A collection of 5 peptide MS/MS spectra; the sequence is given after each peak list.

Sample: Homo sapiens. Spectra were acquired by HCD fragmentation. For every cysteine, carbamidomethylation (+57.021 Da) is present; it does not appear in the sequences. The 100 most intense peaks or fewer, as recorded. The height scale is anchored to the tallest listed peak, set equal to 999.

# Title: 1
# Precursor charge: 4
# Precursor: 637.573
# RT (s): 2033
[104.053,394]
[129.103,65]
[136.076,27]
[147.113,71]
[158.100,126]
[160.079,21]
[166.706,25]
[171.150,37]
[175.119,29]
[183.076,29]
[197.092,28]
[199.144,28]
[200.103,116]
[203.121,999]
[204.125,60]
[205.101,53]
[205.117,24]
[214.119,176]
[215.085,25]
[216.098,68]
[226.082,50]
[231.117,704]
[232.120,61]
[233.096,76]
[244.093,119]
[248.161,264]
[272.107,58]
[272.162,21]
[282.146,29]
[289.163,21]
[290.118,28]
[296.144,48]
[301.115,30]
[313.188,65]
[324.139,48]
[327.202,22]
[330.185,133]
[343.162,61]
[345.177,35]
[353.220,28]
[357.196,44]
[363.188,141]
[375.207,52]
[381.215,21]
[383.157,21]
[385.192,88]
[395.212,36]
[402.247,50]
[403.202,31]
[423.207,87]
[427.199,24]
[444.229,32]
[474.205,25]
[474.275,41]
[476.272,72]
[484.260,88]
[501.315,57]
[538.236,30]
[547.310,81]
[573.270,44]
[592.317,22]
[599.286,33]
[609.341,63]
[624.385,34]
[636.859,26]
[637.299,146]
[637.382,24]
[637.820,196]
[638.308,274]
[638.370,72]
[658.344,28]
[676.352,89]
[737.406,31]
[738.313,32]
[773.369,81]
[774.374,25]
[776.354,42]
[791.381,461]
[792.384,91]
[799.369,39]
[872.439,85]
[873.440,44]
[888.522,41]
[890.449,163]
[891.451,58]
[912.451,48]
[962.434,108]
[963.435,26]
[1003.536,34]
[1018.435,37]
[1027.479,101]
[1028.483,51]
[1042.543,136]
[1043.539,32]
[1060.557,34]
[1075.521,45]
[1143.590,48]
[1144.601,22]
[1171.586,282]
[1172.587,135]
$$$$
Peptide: KNQWIDNVEKMTGLVDEAIDTK (prob. 90%)
Theoretical neutral mass: 2546.2687 Da
Fragment matches: 791.381: y7, 104.053: immonium M, 248.161: y2, 890.449: y8, 363.188: y3, 1042.543: y10-H2O, 792.384: y7 M+1, 676.352: y6, 872.439: y8-H2O, 773.369: y7-H2O, 547.310: y5, 476.272: y4, 147.113: y1, 129.103: y1-H2O, 343.162: int(IDN), 891.451: y8 M+1, 272.107: int(MTG-H2O), 1143.590: y11-H2O, 873.440: y8-H2O M+1, 345.177: y3-H2O, 1003.536: y9, 1060.557: y10, 1043.539: y10-H2O M+1, 403.202: int(MTGL), 658.344: y6-H2O, 290.118: int(MTG), 774.374: y7-H2O M+1, 1144.601: y11-H2O M+1, 272.162: int(TGL)

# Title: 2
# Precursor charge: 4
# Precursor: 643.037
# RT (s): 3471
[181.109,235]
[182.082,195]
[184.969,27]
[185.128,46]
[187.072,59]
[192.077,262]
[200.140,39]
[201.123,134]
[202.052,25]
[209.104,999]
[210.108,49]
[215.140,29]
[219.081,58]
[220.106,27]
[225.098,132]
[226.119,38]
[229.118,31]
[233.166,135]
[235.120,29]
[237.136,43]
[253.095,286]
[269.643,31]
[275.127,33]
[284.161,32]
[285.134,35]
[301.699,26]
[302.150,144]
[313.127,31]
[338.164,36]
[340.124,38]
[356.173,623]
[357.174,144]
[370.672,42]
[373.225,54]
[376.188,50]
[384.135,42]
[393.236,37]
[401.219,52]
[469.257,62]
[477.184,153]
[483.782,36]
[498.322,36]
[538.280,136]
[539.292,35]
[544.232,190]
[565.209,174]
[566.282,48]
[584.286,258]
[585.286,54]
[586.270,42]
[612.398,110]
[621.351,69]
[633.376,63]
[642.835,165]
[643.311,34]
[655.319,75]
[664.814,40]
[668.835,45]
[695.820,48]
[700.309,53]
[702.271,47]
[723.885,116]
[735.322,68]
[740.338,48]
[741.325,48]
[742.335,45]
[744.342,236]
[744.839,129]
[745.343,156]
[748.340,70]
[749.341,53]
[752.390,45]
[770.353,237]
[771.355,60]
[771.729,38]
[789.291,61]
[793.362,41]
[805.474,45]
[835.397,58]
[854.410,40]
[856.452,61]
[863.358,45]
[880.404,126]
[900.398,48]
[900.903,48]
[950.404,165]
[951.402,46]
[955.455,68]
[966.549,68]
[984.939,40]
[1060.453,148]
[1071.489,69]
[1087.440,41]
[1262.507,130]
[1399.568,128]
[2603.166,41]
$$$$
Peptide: AHFLDADPGFVHSDGTISHHDMY (prob. 99%)
Theoretical neutral mass: 2568.1128 Da
Fragment matches: 209.104: b2, 356.173: b3, 253.095: int(HD), 584.286: b5, 770.353: b7, 181.109: a2, 182.082: y1, 565.209: y4, 477.184: int(SHHD), 1060.453: y9, 302.150: int(PGF), 357.174: b3 M+1, 538.280: int(PGFVH), 201.123: int(IS), 225.098: int(HS), 1262.507: y11, 1399.568: y12, 655.319: b6, 1071.489: b10, 469.257: b4, 789.291: y6, 771.355: b7 M+1, 187.072: int(DA), 585.286: b5 M+1, 401.219: int(PGFV), 376.188: int(FLD), 210.108: b2 M+1, 900.398: y16(2+), 900.903: y16(2+) M+1, 566.282: b5-H2O, 702.271: y5, 237.136: int(VH), 384.135: int(HDM), 340.124: int(HSD), 338.164: b3-H2O, 285.134: int(HF), 275.127: int(HH), 229.118: int(LD), 313.127: y2, 215.140: int(TI)

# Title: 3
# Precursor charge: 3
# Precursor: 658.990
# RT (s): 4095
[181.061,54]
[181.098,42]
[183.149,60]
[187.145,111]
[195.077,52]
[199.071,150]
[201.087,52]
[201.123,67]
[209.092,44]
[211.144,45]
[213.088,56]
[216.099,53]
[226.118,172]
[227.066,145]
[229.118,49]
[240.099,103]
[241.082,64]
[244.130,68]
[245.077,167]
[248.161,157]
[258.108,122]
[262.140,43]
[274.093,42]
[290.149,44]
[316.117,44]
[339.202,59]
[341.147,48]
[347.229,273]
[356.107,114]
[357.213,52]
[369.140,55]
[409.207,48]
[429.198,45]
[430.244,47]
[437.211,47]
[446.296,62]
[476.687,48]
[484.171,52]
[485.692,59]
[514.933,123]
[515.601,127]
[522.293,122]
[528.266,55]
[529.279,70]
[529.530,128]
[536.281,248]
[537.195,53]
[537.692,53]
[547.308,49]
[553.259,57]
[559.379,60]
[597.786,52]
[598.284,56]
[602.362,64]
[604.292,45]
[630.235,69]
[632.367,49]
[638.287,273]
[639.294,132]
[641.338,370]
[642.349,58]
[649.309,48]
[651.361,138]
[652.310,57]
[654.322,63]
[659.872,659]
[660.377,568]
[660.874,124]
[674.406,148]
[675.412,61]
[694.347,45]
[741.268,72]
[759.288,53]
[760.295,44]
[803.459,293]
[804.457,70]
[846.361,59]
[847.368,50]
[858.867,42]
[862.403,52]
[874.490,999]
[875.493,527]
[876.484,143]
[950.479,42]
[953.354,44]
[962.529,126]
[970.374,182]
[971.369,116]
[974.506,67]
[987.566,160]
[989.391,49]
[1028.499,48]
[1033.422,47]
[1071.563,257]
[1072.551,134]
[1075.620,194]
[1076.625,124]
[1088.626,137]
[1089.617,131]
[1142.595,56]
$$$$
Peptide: EDEQQEQTIAEDLVVTK (prob. 99%)
Theoretical neutral mass: 1973.9429 Da
Fragment matches: 874.490: y8, 875.493: y8 M+1, 803.459: y7, 347.229: y3, 970.374: b8-H2O, 245.077: b2, 987.566: y9, 248.161: y2, 674.406: y6, 227.066: b2-H2O, 1088.626: y10, 971.369: b8-H2O M+1, 356.107: b3-H2O, 741.268: b6-H2O, 804.457: y7 M+1, 630.235: b5, 446.296: y4, 675.412: y6 M+1, 559.379: y5, 759.288: b6, 484.171: b4-H2O, 429.198: int(IAED), 760.295: b6 M+1

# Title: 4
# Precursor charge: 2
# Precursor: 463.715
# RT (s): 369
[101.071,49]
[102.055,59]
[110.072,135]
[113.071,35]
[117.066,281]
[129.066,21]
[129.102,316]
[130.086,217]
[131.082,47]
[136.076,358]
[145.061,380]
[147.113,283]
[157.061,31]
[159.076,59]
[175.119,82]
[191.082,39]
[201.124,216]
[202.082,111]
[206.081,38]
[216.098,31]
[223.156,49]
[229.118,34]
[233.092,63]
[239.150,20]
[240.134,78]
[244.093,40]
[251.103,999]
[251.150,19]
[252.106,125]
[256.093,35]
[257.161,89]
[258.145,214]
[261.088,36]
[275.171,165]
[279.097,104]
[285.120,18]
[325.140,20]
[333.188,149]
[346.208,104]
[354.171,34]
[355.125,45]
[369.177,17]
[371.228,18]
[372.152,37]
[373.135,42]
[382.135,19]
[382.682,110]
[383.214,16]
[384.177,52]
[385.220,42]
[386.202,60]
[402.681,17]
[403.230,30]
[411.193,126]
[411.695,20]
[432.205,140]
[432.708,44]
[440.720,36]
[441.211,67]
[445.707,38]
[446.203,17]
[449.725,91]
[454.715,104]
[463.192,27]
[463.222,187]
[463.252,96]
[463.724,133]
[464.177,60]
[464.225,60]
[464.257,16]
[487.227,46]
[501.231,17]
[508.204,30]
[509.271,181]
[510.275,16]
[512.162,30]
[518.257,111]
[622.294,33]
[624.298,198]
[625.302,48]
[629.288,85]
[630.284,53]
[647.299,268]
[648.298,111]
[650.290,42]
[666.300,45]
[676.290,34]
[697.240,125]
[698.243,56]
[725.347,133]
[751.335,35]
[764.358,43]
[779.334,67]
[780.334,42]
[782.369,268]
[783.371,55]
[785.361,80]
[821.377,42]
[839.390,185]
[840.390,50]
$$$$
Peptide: SGGTN(deam)YAQK (prob. 99%)
Theoretical neutral mass: 925.4141 Da
Fragment matches: 251.103: int(N(deam)Y-CO), 145.061: b2, 136.076: immonium Y, 129.102: y1-H2O, 147.113: y1, 117.066: a2, 782.369: y7, 130.086: y1-NH3, 258.145: y2-NH3, 624.298: y5, 839.390: y8, 509.271: y4, 275.171: y2, 725.347: y6, 411.193: y8-H2O(2+), 252.106: int(N(deam)Y-CO) M+1, 202.082: b3, 382.682: y7-H2O(2+), 279.097: int(N(deam)Y), 346.208: y3, 257.161: y2-H2O, 159.076: int(GT), 783.371: y7 M+1, 840.390: y8 M+1, 101.071: immonium Q, 625.302: y5 M+1, 131.082: int(GT-CO), 764.358: y7-H2O, 821.377: y8-H2O, 354.171: y6-H2O(2+), 216.098: int(GGT), 411.695: y8-H2O(2+) M+1, 285.120: b4-H2O, 510.275: y4 M+1

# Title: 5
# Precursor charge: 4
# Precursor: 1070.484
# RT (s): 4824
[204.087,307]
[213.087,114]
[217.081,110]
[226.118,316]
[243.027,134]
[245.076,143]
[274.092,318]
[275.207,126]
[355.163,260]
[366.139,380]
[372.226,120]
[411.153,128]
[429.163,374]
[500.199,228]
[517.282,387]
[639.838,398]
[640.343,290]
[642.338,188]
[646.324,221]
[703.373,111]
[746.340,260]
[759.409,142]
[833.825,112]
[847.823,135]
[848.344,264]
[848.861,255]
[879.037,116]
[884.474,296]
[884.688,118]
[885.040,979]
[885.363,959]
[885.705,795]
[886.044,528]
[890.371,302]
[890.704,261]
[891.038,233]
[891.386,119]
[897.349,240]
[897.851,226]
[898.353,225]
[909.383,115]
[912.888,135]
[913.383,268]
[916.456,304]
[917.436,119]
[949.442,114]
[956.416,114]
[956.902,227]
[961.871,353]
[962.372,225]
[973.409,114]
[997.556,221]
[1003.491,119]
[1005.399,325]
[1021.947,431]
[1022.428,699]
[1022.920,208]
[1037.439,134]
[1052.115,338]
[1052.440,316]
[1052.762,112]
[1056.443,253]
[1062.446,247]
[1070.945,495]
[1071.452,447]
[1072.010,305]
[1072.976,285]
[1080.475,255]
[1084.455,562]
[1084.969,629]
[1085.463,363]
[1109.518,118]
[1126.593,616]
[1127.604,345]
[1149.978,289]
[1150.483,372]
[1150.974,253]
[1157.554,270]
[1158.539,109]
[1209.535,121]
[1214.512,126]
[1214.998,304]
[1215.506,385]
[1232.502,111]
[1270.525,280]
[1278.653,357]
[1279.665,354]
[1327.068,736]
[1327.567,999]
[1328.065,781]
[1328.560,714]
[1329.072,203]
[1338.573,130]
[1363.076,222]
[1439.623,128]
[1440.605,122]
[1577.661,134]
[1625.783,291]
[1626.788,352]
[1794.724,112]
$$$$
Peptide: LEIDKEGVIEPDTDAPQEMGDENAEITEEMMDQANDKK picked at isotope +1 (prob. 90%)
Theoretical neutral mass: 4276.8821 Da
Fragment matches: 1327.567: y23(2+) M+1, 885.040: y23(3+), 1328.065: y23(2+) M+2, 1327.068: y23(2+), 1328.560: y23(2+) M+3, 1126.593: b10, 1084.455: y19(2+), 429.163: int(PDTD), 1150.483: y20(2+) M+1, 1626.788: b15 M+1, 1127.604: b10 M+1, 884.474: b8, 1625.783: b15, 1149.978: y20(2+), 355.163: int(PQE), 1080.475: y9, 500.199: int(PDTDA), 997.556: b9, 1338.573: y11, 1439.623: y12, 1214.512: y21(2+), 275.207: y2, 1209.535: y10, 372.226: y3-H2O, 917.436: b17-NH3(2+), 949.442: y8, 703.373: y6